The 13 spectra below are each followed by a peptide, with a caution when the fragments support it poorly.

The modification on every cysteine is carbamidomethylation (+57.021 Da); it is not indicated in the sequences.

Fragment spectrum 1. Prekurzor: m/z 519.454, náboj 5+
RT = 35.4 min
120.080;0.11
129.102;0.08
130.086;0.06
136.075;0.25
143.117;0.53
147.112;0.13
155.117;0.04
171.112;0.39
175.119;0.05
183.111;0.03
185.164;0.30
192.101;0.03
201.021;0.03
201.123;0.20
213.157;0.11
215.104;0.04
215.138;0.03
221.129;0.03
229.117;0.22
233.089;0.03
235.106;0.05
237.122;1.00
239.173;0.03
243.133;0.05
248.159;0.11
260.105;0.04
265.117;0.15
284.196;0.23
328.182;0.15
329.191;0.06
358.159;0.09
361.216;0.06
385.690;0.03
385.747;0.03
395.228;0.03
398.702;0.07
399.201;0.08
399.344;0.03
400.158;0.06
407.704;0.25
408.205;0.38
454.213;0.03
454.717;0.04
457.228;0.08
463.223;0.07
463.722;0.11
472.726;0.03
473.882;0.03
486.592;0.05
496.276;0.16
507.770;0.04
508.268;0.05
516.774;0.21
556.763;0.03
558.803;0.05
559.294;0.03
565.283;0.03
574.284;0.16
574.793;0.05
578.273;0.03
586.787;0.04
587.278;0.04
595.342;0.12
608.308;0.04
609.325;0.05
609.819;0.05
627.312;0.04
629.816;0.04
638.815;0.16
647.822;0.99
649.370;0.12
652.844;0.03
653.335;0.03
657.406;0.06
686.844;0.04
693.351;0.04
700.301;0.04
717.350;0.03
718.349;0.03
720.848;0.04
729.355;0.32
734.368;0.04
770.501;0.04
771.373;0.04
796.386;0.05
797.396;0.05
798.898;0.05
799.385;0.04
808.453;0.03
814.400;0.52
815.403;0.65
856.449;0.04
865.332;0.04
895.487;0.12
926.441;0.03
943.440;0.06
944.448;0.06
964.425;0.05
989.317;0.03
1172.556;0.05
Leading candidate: no confident match

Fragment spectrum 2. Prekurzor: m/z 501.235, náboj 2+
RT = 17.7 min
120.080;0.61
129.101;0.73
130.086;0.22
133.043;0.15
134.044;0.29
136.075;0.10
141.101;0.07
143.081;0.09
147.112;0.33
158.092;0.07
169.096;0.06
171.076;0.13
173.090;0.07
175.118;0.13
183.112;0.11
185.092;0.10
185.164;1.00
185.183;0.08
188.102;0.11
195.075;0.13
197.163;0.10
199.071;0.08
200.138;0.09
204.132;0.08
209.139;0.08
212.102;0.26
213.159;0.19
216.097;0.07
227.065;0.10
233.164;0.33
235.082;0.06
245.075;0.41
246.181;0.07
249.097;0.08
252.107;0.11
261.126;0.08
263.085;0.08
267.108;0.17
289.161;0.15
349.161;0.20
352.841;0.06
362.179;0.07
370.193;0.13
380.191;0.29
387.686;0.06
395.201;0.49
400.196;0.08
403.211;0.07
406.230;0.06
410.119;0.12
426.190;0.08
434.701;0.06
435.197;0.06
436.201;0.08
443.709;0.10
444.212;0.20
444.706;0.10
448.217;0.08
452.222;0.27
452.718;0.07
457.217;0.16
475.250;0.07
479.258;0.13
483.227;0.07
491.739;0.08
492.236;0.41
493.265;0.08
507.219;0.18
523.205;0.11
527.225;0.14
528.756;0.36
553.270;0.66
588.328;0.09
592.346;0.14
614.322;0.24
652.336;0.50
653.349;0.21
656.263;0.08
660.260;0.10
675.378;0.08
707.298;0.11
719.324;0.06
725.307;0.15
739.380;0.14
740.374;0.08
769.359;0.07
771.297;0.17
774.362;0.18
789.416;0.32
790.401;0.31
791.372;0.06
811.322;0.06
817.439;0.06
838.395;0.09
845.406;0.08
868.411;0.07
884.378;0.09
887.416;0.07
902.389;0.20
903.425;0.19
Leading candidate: no reliable match

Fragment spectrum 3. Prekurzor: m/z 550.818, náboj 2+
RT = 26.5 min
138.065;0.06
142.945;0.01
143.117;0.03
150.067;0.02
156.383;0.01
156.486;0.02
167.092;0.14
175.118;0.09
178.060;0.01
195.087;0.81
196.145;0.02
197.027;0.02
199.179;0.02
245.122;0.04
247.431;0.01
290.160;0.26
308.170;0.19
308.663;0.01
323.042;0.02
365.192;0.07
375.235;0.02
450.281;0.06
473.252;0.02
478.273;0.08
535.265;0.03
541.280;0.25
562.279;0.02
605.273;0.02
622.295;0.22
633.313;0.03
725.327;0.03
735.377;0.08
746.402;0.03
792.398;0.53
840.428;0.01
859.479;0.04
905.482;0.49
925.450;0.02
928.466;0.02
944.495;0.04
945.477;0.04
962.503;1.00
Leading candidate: no reliable match

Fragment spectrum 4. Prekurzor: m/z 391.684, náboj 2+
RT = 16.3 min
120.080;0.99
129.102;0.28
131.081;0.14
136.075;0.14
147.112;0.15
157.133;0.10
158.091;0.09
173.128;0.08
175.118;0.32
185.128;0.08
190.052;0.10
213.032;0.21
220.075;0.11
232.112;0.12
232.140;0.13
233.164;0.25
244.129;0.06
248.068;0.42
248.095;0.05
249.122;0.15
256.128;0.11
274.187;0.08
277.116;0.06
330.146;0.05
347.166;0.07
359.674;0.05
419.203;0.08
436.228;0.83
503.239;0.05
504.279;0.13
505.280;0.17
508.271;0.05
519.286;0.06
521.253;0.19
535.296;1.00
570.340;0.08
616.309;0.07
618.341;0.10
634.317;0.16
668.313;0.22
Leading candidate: unidentified

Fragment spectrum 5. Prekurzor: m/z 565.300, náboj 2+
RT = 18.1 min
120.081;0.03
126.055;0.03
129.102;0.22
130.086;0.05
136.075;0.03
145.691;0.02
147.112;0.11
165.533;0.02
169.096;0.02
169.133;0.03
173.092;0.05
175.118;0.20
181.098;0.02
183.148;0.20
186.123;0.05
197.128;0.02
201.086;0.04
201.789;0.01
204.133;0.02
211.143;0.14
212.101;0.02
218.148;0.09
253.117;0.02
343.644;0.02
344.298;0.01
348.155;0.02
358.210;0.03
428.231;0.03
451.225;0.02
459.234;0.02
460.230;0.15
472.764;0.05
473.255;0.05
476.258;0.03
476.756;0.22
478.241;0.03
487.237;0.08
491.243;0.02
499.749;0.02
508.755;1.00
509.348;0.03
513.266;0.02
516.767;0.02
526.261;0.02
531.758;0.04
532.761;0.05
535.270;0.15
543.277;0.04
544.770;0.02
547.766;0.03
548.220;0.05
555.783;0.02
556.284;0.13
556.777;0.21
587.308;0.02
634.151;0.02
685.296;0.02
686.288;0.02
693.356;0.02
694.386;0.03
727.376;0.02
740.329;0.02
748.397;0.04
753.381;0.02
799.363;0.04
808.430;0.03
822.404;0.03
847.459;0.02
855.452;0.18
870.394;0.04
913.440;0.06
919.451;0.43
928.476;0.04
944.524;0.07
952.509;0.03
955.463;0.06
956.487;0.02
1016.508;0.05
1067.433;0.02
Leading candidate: IPPEM[Oxidation]NTIAK (0.95)
Formula: C49H84N12O16S | Source protein: C3H1-type domain-containing protein (rbm-26, A0A2K5ATS7) | Residues whose order the peaks leave open: M5-T7
Identified fragments: 129.102 [y1-H2O], 130.086 [y1-NH3], 147.112 [y1], 183.148 [a2], 211.143 [b2], 218.148 [y2], 428.231 [y8-CH4SO 2+], 451.225 [y8-H2O 2+], 460.230 [y8 2+], 476.756 [y9-CH4SO 2+], 499.749 [y9-H2O 2+], 508.755 [y9 2+], 556.284 [p-H2O 2+], 556.777 [p-NH3 2+], 693.356 [y6], 799.363 [b7], 822.404 [y7], 855.452 [y8-CH4SO], 919.451 [y8], 952.509 [y9-CH4SO], 1016.508 [y9]

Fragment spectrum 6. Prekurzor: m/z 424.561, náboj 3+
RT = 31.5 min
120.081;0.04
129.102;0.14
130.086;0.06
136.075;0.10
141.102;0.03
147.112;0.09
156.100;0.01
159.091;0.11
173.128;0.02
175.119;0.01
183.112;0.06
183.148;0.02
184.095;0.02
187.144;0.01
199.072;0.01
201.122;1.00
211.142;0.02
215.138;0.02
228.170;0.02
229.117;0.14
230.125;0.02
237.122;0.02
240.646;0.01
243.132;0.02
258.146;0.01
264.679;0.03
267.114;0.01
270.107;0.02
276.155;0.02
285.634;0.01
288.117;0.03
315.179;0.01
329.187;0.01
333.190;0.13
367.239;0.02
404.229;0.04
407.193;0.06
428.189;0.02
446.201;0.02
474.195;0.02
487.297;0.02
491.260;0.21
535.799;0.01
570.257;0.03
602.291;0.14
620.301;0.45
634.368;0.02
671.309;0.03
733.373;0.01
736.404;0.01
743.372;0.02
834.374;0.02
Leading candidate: VKPLYTYMEK (0.90)
Formula: C60H94N12O16S | Source protein: GCS light chain (gclm-1, A9CZN9) | Residues whose order the peaks leave open: V1-K2, P3-L4
Identified fragments: 129.102 [y1-H2O], 130.086 [y1-NH3], 136.075 [imm. Y], 147.112 [y1], 211.142 [b2-NH3], 228.170 [b2], 258.146 [y2-H2O], 276.155 [y2], 285.634 [y4 2+], 407.193 [y3], 570.257 [y4], 671.309 [y5], 834.374 [y6]

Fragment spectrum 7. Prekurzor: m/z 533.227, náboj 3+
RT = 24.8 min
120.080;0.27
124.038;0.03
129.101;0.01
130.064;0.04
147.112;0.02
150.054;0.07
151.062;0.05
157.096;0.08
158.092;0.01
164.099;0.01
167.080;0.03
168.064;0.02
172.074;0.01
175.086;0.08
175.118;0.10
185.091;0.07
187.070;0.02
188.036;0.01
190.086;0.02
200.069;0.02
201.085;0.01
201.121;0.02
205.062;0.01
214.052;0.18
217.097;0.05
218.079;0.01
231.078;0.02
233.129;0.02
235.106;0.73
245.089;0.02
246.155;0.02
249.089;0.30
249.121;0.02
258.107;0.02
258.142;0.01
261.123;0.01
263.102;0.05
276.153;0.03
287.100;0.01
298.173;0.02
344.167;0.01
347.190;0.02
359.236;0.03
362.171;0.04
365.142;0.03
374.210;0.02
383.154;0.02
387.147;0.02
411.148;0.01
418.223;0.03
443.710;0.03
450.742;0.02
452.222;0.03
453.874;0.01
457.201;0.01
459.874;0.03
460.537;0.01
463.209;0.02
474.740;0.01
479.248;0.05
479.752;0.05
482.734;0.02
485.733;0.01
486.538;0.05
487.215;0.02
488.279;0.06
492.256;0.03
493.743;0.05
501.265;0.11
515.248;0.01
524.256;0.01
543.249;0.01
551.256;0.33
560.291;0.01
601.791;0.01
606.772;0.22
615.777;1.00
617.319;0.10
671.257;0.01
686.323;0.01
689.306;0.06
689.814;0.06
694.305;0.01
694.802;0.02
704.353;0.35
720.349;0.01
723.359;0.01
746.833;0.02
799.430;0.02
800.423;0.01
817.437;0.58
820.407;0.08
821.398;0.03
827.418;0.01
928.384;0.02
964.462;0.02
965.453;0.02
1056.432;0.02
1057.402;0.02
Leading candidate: unassigned

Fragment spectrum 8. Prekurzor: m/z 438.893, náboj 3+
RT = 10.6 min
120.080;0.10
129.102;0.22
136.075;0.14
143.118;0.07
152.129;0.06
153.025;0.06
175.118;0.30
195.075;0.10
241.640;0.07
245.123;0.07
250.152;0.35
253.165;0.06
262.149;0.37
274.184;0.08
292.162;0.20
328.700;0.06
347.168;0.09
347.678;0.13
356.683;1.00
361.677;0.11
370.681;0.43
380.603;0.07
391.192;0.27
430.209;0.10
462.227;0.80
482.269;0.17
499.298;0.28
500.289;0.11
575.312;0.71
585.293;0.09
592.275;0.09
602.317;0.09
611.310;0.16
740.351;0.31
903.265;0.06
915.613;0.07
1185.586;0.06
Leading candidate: unknown

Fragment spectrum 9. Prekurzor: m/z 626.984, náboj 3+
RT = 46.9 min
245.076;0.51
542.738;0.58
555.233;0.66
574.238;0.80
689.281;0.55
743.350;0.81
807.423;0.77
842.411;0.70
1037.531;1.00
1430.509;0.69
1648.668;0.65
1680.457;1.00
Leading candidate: TRPECVVTEGFDSIIR (0.60); alternatively another sequence or form (0.40)
Identified fragments: 743.350 [b6], 807.423 [y7], 842.411 [b7], 1037.531 [y9]

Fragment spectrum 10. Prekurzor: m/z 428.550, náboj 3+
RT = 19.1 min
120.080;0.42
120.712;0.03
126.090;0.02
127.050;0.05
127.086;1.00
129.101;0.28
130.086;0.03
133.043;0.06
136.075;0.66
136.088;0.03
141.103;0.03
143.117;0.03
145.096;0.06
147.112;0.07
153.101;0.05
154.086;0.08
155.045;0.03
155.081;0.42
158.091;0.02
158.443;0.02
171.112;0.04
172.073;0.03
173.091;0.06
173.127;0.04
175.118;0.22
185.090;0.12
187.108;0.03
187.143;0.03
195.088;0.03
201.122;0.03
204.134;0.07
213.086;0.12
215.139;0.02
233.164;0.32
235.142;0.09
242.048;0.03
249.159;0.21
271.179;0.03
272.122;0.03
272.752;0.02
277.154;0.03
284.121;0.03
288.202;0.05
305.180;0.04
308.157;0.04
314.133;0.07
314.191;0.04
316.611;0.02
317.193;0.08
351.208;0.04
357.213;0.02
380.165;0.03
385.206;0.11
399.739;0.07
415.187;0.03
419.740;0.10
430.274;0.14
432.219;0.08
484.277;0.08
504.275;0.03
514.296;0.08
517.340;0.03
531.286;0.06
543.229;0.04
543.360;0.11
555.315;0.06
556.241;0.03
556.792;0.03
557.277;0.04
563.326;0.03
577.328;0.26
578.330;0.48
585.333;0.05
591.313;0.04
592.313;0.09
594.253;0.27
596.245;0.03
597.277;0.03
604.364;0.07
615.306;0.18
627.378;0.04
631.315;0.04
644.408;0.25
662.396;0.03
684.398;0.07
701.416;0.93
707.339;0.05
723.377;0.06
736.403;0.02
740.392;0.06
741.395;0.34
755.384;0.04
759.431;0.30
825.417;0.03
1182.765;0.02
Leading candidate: no peptide assigned

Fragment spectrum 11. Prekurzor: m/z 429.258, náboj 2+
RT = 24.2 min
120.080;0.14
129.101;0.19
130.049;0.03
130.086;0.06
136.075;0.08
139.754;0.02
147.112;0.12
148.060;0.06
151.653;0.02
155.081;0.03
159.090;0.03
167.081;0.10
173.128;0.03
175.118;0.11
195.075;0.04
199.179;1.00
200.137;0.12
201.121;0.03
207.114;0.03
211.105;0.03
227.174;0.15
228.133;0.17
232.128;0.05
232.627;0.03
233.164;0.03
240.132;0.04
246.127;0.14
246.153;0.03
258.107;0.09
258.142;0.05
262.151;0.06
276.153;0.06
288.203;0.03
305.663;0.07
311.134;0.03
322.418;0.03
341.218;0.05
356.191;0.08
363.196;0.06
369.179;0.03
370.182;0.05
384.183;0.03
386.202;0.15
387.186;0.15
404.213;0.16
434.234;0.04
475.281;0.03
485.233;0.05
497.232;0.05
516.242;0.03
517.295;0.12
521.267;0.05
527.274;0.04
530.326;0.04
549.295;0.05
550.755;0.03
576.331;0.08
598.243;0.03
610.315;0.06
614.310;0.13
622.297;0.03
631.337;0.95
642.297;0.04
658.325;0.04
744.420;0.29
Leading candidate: LINIQEK (0.95)
Formula: C38H68N10O12 | Residues whose order the peaks leave open: none
Identified fragments: 129.101 [y1-H2O], 130.086 [y1-NH3], 147.112 [y1], 199.179 [a2], 200.137 [int(IN-CO)], 227.174 [b2], 228.133 [int(IN)], 258.107 [int(QE)], 258.142 [y2-H2O], 276.153 [y2], 341.218 [b3], 356.191 [int(NIQ)], 386.202 [y3-H2O], 387.186 [y3-NH3], 404.213 [y3], 485.233 [int(NIQE)], 517.295 [y4], 614.310 [y5-NH3], 631.337 [y5], 744.420 [y6]

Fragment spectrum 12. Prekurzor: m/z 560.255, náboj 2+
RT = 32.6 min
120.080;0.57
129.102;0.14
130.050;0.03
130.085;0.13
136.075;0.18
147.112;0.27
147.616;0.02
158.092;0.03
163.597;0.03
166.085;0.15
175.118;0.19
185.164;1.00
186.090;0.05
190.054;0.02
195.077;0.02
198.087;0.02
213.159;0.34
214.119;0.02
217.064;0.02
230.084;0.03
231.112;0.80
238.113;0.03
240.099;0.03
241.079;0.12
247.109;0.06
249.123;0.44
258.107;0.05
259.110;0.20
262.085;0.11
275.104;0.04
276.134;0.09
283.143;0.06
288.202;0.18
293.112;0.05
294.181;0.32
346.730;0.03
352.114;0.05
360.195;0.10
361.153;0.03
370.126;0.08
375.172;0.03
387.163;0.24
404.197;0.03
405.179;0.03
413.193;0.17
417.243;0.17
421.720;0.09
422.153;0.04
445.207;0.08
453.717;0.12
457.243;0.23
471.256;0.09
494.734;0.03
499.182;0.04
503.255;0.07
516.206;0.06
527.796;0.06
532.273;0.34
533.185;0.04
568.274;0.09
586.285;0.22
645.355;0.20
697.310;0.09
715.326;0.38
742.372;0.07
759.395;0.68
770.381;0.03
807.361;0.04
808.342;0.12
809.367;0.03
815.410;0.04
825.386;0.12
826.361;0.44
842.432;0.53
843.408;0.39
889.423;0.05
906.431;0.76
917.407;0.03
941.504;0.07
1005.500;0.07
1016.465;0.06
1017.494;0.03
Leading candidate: EFQEEYFK (0.90)
Formula: C53H70N10O17 | Source protein: Non-structural maintenance of chromosomes element 4 (CELE_F14H3.6, O45367) | Residues whose order the peaks leave open: E1-Q3
Identified fragments: 120.080 [imm. F], 129.102 [y1-H2O], 130.085 [y1-NH3], 136.075 [imm. Y], 147.112 [y1], 249.123 [a2], 259.110 [b2-H2O], 294.181 [y2], 387.163 [b3-H2O], 405.179 [b3], 413.193 [y6-H2O 2+], 422.153 [int(EEY)], 457.243 [y3], 516.206 [b4-H2O], 568.274 [y4-H2O], 586.285 [y4], 697.310 [y5-H2O], 715.326 [y5], 826.361 [y6-NH3]

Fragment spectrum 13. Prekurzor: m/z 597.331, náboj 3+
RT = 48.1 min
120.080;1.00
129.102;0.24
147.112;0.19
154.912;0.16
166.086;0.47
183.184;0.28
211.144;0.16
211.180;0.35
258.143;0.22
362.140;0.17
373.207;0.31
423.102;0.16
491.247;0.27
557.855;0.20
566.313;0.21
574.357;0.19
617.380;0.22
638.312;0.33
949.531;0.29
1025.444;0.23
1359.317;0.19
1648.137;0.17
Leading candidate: no peptide assigned

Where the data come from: Material from Caenorhabditis elegans was analysed. Sample conditions: material: embryos; treatment: heat stress (26 °C); extract: GFP-Trap immunoprecipitation. The protease used was trypsin. Acquisition: HCD on Orbitrap Exploris 480.